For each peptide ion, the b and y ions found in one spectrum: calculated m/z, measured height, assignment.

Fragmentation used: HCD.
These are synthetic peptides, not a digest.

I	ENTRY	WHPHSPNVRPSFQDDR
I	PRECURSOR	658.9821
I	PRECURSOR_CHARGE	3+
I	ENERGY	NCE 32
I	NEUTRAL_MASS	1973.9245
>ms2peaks
{826.400, 999} "y14^2"
{324.146, 475} "b2"
{290.146, 171} "y2"
{175.119, 112} "y1"
{777.874, 80} "y13^2"
{709.345, 78} "y12^2"
{665.829, 47} "y11^2"
{864.385, 25} "y7"
{421.198, 7} "b3"

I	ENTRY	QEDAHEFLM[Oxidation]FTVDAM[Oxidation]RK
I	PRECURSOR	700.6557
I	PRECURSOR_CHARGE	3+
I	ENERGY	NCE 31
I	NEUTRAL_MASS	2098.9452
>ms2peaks
{147.113, 999} "y1"
{636.313, 789} "y5"
{735.382, 716} "y6"
{836.429, 394} "y7"
{983.498, 290} "y8"
{521.286, 281} "y4"
{492.253, 209} "y8^2"
{760.368, 156} "y12^2"
{368.195, 153} "y6^2"
{622.312, 146} "y10^2"
{1117.462, 135} "b9"
{970.427, 125} "b8"
{485.717, 116} "b8^2"
{864.416, 110} "y14^2"

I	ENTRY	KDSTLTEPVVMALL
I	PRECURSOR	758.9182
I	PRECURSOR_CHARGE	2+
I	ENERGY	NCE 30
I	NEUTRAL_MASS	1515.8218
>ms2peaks
{535.790, 999} "b10^2"
{1070.573, 818} "b10"
{245.186, 736} "y2"
{601.310, 511} "b11^2"
{1272.650, 445} "b12"
{971.504, 422} "b9"
{636.829, 382} "b12^2"
{775.383, 329} "b7"
{486.256, 175} "b9^2"
{1201.613, 170} "b11"
{132.102, 167} "y1"
{436.722, 135} "b8^2"
{742.453, 128} "y7"
{646.341, 126} "b6"
{545.293, 109} "b5"
{447.264, 90} "y4"
{316.223, 70} "y3"
{432.209, 23} "b4"
{1385.734, 19} "b13"

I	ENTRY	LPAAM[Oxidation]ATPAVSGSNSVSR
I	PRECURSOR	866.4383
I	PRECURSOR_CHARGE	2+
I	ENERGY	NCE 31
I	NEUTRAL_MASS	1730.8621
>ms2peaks
{1060.538, 999} "y11"
{1161.586, 248} "y12"
{809.896, 240} "y17^2"
{1232.623, 183} "y13"
{793.380, 160} "y8"
{672.339, 119} "b7"
{353.218, 94} "b4"
{211.144, 83} "b2"
{500.254, 81} "b5"
{1379.658, 74} "y14"
{282.181, 72} "b3"
{571.291, 70} "b6"
{892.448, 67} "y9"
{706.348, 60} "y7"
{1521.733, 49} "y16"
{1450.695, 48} "y15"
{530.773, 40} "y11^2"
{175.119, 36} "y1"
{963.485, 29} "y10"
{262.151, 23} "y2"
{649.326, 20} "y6"

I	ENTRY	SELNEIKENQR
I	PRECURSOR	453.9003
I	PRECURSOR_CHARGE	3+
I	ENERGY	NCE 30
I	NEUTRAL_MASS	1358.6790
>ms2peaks
{572.309, 999} "y9^2"
{674.358, 599} "y5"
{515.767, 524} "y8^2"
{217.082, 495} "b2"
{546.263, 453} "y4"
{787.442, 286} "y6"
{916.485, 175} "y7"
{417.220, 171} "y3"
{394.225, 170} "y6^2"
{337.683, 159} "y5^2"
{636.831, 141} "y10^2"
{175.119, 98} "y1"
{458.746, 94} "y7^2"
{1030.528, 54} "y8"
{303.178, 52} "y2"
{330.166, 16} "b3"

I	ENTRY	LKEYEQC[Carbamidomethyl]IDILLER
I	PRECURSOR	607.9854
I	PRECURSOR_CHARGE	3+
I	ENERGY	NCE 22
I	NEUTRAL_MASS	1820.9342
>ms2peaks
{758.441, 999} "y6"
{530.330, 705} "y4"
{417.246, 522} "y3"
{590.271, 440} "b9^2"
{643.414, 324} "y5"
{476.216, 241} "b7^2"
{951.424, 224} "b7"
{646.813, 195} "b10^2"
{871.525, 174} "y7"
{1179.535, 150} "b9"
{304.162, 138} "y2"
{532.758, 120} "b8^2"
{791.393, 115} "b6"
{663.335, 92} "b5"
{516.281, 92} "y8^2"
{703.355, 90} "b11^2"
{242.186, 83} "b2"
{396.200, 65} "b6^2"
{322.211, 64} "y5^2"
{1031.555, 60} "y8"
{580.311, 59} "y9^2"
{1064.508, 58} "b8"
{265.668, 57} "y4^2"
{534.292, 55} "b4"
{1292.619, 49} "b10"
{436.266, 47} "y7^2"
{175.119, 37} "y1"
{379.724, 36} "y6^2"
{790.885, 35} "y12^2"
{854.932, 33} "y13^2"
{644.832, 25} "y10^2"
{759.897, 24} "b12^2"
{371.229, 20} "b3"
{726.364, 16} "y11^2"
{1405.703, 4} "b11"
{332.171, 3} "b5^2"
{209.126, 3} "y3^2"

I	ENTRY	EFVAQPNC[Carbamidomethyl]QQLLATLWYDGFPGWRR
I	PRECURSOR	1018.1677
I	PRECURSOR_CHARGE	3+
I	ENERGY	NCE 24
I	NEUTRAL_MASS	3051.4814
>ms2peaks
{1239.610, 999} "y20^2"
{277.118, 175} "b2"
{1339.633, 170} "y10"
{376.187, 163} "b3"
{575.282, 153} "b5"
{1339.158, 109} "y22^2"
{447.224, 103} "b4"
{1303.640, 102} "y21^2"
{869.447, 44} "y14^2"
{875.464, 39} "y7"
{438.235, 38} "y7^2"
{1191.084, 28} "y19^2"
{1134.063, 20} "y18^2"
{812.905, 19} "y13^2"
{577.281, 18} "y9^2"
{1388.693, 17} "y23^2"
{670.320, 15} "y10^2"
{990.018, 15} "y16^2"
{1054.047, 12} "y17^2"
{777.386, 12} "y12^2"
{336.190, 10} "y5^2"
{726.862, 9} "y11^2"
{925.989, 8} "y15^2"
{495.749, 5} "y8^2"
{175.119, 5} "y1"
{672.335, 4} "b6"
{946.409, 3} "b8"
{786.378, 3} "b7"
{1428.694, 2} "b12"

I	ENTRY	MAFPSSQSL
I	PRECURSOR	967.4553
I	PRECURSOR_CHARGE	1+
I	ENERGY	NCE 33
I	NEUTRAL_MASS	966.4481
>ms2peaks
{618.309, 999} "y6"
{203.085, 260} "b2"
{350.153, 215} "b3"
{765.378, 201} "y7"
{132.102, 61} "y1"

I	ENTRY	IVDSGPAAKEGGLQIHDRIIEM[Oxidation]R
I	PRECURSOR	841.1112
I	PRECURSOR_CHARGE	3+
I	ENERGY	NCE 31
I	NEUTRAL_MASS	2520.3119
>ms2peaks
{1025.547, 999} "y18^2"
{415.219, 793} "b4"
{841.936, 731} "y14^2"
{777.414, 659} "y13^2"
{175.119, 614} "y1"
{711.367, 502} "b8"
{905.983, 488} "y15^2"
{1097.573, 463} "y20^2"
{417.237, 383} "y6^2"
{1155.087, 375} "y21^2"
{322.154, 365} "y2"
{748.904, 311} "y12^2"
{1054.057, 292} "y19^2"
{1100.590, 277} "b21^2"
{833.466, 269} "y6"
{328.187, 267} "b3"

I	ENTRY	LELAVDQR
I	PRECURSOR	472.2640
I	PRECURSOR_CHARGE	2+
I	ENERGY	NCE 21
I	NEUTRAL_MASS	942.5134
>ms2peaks
{303.178, 999} "y2"
{243.134, 666} "b2"
{701.394, 589} "y6"
{641.350, 312} "b6"
{588.310, 244} "y5"
{517.273, 214} "y4"
{175.119, 193} "y1"
{356.218, 160} "b3"
{351.201, 145} "y6^2"
{769.409, 128} "b7"
{418.204, 121} "y3"
{415.722, 107} "y7^2"